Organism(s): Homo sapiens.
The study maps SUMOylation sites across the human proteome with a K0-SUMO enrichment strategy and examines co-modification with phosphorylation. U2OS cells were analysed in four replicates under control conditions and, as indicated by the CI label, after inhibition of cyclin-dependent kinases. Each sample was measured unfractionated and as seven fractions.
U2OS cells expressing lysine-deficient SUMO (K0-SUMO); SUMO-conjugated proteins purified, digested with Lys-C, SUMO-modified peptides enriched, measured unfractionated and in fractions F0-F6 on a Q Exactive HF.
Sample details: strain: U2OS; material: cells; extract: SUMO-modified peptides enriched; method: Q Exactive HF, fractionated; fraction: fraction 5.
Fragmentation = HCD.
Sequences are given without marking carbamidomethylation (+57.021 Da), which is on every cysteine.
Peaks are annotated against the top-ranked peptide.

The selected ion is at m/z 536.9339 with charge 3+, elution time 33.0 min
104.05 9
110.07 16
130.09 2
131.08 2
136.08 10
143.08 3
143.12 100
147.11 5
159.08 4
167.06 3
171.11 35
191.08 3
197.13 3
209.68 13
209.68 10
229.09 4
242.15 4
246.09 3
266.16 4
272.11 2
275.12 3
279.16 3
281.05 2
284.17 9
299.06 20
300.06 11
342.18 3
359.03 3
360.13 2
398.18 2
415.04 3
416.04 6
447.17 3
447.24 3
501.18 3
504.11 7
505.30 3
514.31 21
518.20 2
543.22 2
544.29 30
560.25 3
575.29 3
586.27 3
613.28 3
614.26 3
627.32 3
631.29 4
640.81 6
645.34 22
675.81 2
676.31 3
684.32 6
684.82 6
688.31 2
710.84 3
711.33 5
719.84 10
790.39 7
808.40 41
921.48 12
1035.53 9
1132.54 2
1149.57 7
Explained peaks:
  147.11 y1
  284.17 y2
  447.24 y3
  544.29 y4
  645.34 y5
  808.40 y6
  921.48 y7
  1035.53 y8
  1149.57 y9
  575.29 y9++
  640.81 y10++
  684.32 y11++
  719.84 y12++
  171.11 b2
  242.15 b3
  688.31 b7
  130.09 y1-NH3
  266.16 y2-H2O
  627.32 y5-H2O
  790.39 y6-H2O
  1132.54 y9-NH3
  675.81 y11-NH3++
  710.84 y12-H2O++
  711.33 y12-NH3++
  143.12 a2
  131.08 internal AS-CO
  159.08 internal AS
  229.09 internal NN
  246.09 internal MN
  342.18 internal NNL
  360.13 internal MNN
  398.18 internal PYH
  447.17 internal SMNN
  104.05 imm(M)
  110.07 imm(H)
  136.08 imm(Y)
  676.31 y11-NH3++ M+1
  684.82 y11++ M+1
Peptide: GLASMNNLYTPYHK
Confidence: almost certain
Mods: none | Elemental formula: C72H109N19O21S | Calculated monoisotopic mass: 1607.7766 Da | Intensity explained: 74% | Bonds covered: 12 of 13 | Taxon: Homo sapiens | Observed mass: 1607.780 Da | Order not fixed by the main ion series: G1-L2